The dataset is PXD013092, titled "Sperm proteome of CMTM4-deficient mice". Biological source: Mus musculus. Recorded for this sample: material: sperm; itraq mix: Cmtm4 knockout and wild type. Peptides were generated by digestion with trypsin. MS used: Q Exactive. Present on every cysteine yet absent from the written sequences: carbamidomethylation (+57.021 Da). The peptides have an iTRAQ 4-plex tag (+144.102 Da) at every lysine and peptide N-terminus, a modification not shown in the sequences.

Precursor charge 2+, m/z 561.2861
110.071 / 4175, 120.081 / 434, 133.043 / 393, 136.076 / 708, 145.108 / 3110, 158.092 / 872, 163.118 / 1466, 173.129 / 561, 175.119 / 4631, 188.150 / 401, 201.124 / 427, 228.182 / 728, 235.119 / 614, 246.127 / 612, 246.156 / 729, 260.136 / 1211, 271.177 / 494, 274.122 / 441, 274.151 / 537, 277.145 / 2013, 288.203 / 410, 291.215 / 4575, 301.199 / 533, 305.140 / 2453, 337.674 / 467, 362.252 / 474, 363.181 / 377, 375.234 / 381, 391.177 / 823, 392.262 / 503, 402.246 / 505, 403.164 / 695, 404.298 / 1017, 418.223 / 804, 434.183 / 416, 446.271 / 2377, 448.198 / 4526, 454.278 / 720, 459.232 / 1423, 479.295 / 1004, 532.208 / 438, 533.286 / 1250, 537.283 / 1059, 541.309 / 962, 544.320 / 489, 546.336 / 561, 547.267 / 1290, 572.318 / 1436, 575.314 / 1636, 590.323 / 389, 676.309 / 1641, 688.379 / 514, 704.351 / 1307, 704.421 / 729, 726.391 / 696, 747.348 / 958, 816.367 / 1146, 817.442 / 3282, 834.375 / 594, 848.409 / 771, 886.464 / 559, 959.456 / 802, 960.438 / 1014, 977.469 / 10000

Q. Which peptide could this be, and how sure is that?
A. {"CLEEASIR": "fairly high, 90%"}

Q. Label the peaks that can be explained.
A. y1 +R = 175.12 | y2 +I = 288.20 | y3 +S = 375.23 | y4 +A = 446.27 | y5 +E = 575.31 | y6 +E = 704.35 | y7 +L = 817.44 | b1 +C = 305.14 | b2 +L = 418.22 | b3 +E = 547.27 | b4 +E = 676.31 | b5 +A = 747.35 | b6 +S = 834.38 | y1-NH3 = 158.09 | y2-NH3 = 271.18 | b6-H2O = 816.37 | a1 = 277.15 | C(cam) immonium = 133.04 | whole tag = 145.11

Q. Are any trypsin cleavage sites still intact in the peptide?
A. Missed cleavages: none.